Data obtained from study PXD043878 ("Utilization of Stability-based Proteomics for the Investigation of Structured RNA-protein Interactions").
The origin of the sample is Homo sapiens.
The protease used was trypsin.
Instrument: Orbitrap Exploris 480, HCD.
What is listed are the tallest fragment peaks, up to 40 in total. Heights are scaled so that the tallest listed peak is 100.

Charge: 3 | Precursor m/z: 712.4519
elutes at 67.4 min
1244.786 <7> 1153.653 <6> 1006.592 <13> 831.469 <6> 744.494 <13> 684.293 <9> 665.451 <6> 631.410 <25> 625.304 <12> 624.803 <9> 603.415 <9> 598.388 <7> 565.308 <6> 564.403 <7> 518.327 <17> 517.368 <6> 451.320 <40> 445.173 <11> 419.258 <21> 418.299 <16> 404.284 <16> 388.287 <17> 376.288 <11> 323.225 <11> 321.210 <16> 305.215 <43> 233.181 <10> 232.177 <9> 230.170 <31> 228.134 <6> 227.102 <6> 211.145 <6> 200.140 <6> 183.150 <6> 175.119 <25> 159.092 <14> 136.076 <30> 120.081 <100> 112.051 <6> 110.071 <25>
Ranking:
* (+304.21)-VNILFDFVK(+304.21)K(+304.21) (99%)
Elemental formula: C84[13C]21H170N16[15N]6O23 | Intensity explained: 47% | Bonds covered: 8 of 9 | Source protein: Eukaryotic translation initiation factor 5 (EIF5, P55010) | Species: Homo sapiens | Neutral mass: 2134.334 Da
Identified fragments:
- y1 +K(+304.21), 451.320
- y5, 1244.786
- b1 +(+304.21)-V, 404.284
- b2 +N, 518.327
- b3 +I, 631.410
- b4 +L, 744.494
- b6 +FD, 1006.592
- b7 +F, 1153.653
- a1, 376.288
- a3, 603.415
- Imm-F, 120.081
- intact tag, 305.215